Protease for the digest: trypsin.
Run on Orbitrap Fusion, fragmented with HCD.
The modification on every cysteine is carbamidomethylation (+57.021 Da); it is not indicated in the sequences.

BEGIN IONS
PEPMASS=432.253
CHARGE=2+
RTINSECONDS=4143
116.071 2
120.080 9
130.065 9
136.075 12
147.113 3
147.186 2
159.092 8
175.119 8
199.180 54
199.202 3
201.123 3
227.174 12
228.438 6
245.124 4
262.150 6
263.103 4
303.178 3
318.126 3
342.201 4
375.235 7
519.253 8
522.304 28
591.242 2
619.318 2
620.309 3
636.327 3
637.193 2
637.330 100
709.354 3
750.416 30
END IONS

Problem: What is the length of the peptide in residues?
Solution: Peptide length = 7 residues.

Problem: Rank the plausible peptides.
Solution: {"LLDFLSR": "99%"}

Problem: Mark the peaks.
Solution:
mz,ion
120.08,F immonium
175.12,y1
199.18,a2
201.12,internal LS
227.17,b2
245.12,y2-NH3
262.15,y2
263.10,internal DF
342.20,b3
375.24,y3
522.30,y4
619.32,y5-H2O
620.31,y5-NH3
637.33,y5
750.42,y6